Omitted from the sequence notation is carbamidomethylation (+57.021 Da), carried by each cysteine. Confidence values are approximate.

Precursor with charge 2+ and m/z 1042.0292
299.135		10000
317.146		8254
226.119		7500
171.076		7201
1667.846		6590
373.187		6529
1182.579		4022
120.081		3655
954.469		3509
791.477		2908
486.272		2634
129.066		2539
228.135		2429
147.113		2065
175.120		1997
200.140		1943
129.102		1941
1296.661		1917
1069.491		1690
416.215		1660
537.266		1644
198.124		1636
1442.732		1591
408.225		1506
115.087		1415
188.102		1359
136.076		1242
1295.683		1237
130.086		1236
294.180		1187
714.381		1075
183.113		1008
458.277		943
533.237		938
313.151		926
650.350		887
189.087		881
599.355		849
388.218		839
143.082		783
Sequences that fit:
1) STQVPQFILDNW(kyn)LENFK	strong
Chemical formula: C96H143N23O29
Backbone bonds with an ion: 12 of 16
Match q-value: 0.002
Measured neutral mass: 2082.044 Da
Annotation:
mz,ion
299.135,b3-H2O
317.146,b3
226.119,int. PQ
171.076,b2-H2O
1667.846,y13
373.187,int. PQF
1182.579,y9
120.081,imm F
954.469,y7
486.272,int. PQFI
228.135,int. QV
147.113,y1
200.140,int. QV-CO
129.102,y1-H2O
1069.491,y8
416.215,b4
537.266,y4
198.124,int. PQ-CO
1442.732,y11
408.225,y3
130.086,y1-NH3
294.180,y2
714.381,int. PQFILD
533.237,int. LDNW(kyn)
650.350,y5
189.087,b2
599.355,int. PQFIL
388.218,a4

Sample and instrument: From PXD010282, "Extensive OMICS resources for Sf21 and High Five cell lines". Species in the dataset: Spodoptera frugiperda and Trichoplusia ni. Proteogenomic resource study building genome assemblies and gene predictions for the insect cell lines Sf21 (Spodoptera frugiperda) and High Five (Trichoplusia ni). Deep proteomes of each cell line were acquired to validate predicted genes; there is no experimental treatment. Sample details: strain: Sf21; material: cells; extract: tryptic peptides, high pH reversed-phase prefractionated; method: MaxQuant Andromeda peak list, HCD FTMS. Proteins were digested with trypsin. Fragments with a clear isotope pattern were recalculated as singly charged ions.